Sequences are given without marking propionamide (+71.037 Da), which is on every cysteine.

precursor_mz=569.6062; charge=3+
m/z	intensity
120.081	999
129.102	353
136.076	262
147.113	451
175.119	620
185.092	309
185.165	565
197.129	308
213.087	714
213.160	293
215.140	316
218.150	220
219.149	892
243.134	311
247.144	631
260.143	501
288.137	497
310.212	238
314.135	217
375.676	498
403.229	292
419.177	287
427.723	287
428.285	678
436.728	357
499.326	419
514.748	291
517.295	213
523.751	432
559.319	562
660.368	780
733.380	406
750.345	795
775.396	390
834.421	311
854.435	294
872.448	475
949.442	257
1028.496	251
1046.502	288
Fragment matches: [(175.119, "y1"), (260.143, "a2"), (288.137, "b2"), (314.135, "internal-PDT"), (403.229, "y3"), (419.177, "b3"), (427.723, "y8-H2O++"), (436.728, "y8++"), (559.319, "y5"), (660.368, "y6"), (775.396, "y7"), (854.435, "y8-H2O"), (872.448, "y8")]
Peptide matches:
#1 CIMTTVDPDTGVIDR, probability 99%
Modifications: only the fixed ones | Monoisotopic mass: 1705.8015 Da | Precursor error: -2.8 ppm | Share of listed intensity explained: 32% | Bonds covered: 8 of 14 | Taxon: Bos taurus | Neutral mass: 1705.797 Da
Likely co-fragmented peptide: VFVGGLSPDTSEEQIK/3 at m/z 569.30, with y1 147.113, b2 247.144, y4 517.295, y7 834.421, y8 949.442, y9 1046.502

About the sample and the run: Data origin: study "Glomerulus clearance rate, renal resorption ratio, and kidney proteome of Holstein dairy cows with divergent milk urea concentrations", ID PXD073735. The biological source of the sample is Bos taurus. Sample conditions: strain: German Holstein; material: kidney cortex and medulla; medium: total mixed ration, 15% crude protein. The proteins underwent trypsin digestion. What were the spectra measured on? Q Exactive HF.